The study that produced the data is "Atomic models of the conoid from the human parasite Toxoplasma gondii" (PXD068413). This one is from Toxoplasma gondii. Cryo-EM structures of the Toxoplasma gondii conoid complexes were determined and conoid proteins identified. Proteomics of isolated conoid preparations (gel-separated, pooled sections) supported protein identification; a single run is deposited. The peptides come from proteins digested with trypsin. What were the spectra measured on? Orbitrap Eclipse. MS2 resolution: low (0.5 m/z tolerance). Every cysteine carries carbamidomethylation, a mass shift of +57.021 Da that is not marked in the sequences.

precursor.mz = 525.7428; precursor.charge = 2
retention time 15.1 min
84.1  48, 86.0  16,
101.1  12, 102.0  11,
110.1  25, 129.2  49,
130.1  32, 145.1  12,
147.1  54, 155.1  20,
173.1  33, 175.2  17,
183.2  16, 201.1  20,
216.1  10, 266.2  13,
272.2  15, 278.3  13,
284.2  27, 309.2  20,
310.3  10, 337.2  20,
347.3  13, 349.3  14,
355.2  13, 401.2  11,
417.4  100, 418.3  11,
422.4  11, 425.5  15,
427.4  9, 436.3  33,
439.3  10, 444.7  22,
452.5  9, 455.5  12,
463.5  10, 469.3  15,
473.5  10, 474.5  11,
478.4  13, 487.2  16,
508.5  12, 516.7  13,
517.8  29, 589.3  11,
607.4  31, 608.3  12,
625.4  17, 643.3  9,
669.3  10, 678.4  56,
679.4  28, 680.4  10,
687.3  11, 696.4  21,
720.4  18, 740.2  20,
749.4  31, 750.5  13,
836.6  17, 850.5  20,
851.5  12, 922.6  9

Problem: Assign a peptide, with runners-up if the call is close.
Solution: EATAAEEAMK
Certainty: 99%

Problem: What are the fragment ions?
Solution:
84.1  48 [?], 86.0  16 [?],
101.1  12 [?], 102.0  11 [?],
110.1  25 [?], 129.2  49 [y_1-H2O],
130.1  32 [?], 145.1  12 [?],
147.1  54 [y_1], 155.1  20 [?],
173.1  33 [a_2], 175.2  17 [?],
183.2  16 [b_2-H2O], 201.1  20 [b_2],
216.1  10 [?], 266.2  13 [?],
272.2  15 [?], 278.3  13 [y_2],
284.2  27 [b_3-H2O], 309.2  20 [?],
310.3  10 [?], 337.2  20 [?],
347.3  13 [?], 349.3  14 [y_3],
355.2  13 [b_4-H2O], 401.2  11 [?],
417.4  100 [?], 418.3  11 [?],
422.4  11 [?], 425.5  15 [?],
427.4  9 [?], 436.3  33 [?],
439.3  10 [?], 444.7  22 [?],
452.5  9 [?], 455.5  12 [?],
463.5  10 [?], 469.3  15 [?],
473.5  10 [?], 474.5  11 [?],
478.4  13 [y_4], 487.2  16 [?],
508.5  12 [?], 516.7  13 [parent-H2O^2],
517.8  29 [?], 589.3  11 [y_5-H2O],
607.4  31 [y_5], 608.3  12 [y_5 iso1],
625.4  17 [?], 643.3  9 [?],
669.3  10 [?], 678.4  56 [y_6],
679.4  28 [y_6 iso1], 680.4  10 [?],
687.3  11 [?], 696.4  21 [?],
720.4  18 [?], 740.2  20 [?],
749.4  31 [y_7], 750.5  13 [y_7 iso1],
836.6  17 [?], 850.5  20 [y_8],
851.5  12 [y_8 iso1], 922.6  9 [?]

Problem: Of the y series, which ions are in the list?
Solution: y1, y2, y3, y4, y5, y6, y7 and y8.

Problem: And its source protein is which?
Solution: Uncharacterized protein (TGME49_313380, A0A125YKB4), residues 203 to 212.